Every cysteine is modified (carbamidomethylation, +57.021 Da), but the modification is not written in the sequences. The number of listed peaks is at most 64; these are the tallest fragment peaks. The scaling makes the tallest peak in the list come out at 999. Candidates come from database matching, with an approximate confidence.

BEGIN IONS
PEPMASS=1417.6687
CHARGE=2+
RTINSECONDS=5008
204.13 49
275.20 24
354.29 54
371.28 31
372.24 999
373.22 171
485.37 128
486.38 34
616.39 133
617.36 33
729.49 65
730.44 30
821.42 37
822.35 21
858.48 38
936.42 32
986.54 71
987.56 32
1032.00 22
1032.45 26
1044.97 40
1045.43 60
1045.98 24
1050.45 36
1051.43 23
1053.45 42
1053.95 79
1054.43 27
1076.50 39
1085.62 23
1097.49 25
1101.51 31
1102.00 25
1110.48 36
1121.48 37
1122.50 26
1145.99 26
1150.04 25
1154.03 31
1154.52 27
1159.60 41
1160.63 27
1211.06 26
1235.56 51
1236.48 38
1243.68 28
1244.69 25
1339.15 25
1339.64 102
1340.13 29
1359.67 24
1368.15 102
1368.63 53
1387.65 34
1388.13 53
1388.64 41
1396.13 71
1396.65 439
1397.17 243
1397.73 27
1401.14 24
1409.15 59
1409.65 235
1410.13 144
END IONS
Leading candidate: [Carbamyl]-GGPPGQFHDNANGGQNGTVQEIMIPAGK - 75%
Measured neutral mass: 2833.323 Da
Fragment assignments:
204.13,y(2)
275.20,y(3)
372.24,y(4)
485.37,y(5)
616.39,y(6)
729.49,y(7)
858.48,y(8)
986.54,y(9)
1085.62,y(10)
1243.68,y(12)
1339.15,y(26)^2+
1368.15,y(27)^2+
821.42,b(8)
936.42,b(9)
1050.45,b(10)
1121.48,b(11)
1235.56,b(12)
354.29,y(4)-18
1032.45,b(10)-18
1409.65,precursor-17^2+
373.22,y(4) iso1
486.38,y(5) iso1
617.36,y(6) iso1
730.44,y(7) iso1
822.35,b(8) iso1
987.56,y(9) iso1
1051.43,b(10) iso1
1122.50,b(11) iso1
1236.48,b(12) iso1
1244.69,y(12) iso1

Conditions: Source species: Homo sapiens. The digest was prepared with trypsin. Instrument = Orbitrap Fusion Lumos; fragmentation = HCD. Fragment masses are of low resolution, good to about 0.5 m/z.